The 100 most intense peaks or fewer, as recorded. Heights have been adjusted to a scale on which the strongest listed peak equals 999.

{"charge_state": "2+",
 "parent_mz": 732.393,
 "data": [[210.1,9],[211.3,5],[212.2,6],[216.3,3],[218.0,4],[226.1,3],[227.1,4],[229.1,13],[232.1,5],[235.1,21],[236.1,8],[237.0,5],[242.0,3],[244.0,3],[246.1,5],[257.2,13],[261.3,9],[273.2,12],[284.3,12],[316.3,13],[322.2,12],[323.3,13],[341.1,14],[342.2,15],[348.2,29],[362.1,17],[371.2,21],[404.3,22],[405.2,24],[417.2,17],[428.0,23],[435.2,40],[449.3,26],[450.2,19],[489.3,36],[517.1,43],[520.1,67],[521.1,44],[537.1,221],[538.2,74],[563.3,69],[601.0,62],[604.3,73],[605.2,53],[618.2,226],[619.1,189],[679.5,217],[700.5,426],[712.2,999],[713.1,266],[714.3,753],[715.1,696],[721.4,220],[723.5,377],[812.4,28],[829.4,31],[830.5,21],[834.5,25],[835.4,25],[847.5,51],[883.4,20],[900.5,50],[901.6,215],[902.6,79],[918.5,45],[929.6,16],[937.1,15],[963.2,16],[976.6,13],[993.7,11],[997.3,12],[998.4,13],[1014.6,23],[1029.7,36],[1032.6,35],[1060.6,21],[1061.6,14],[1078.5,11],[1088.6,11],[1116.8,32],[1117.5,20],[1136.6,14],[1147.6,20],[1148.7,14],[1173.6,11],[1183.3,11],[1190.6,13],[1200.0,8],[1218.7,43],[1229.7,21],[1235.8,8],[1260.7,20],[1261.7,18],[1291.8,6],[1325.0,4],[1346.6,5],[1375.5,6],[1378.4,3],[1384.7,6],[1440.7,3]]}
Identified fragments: 404.3 y4, 517.1 y5 +L, 618.2 y6 +T, 901.6 y8 +PE(cam), 1029.7 y9 +K, 1229.7 y11 +LS, 235.1 b2 +SM(ox), 348.2 b3 +L, 435.2 b4 +S, 563.3 b5 +K, 1060.6 b9, 1147.6 b10 +S, 883.4 y8-H2O, 829.4 b7-NH3, 723.5 prec-H2O++, 830.5 b7-NH3 M+1, 902.6 y8 M+1, 1061.6 b9 M+1, 1148.7 b10 M+1
Interpretation: SM(ox)LSKPE(cam)TLSIGK (confidence 75%)
Precursor neutral mass: 1462.771 Da

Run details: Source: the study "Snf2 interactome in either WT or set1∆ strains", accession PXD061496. The origin of the sample is Saccharomyces cerevisiae. Sample conditions: material: Snf2-GFP affinity purification; extract: GFP nanobody pull-down, in-gel trypsin digest. The protein sample was treated with trypsin for digestion. Instrument of acquisition: Orbitrap Fusion. Fragment masses are of low resolution, good to about 0.5 m/z.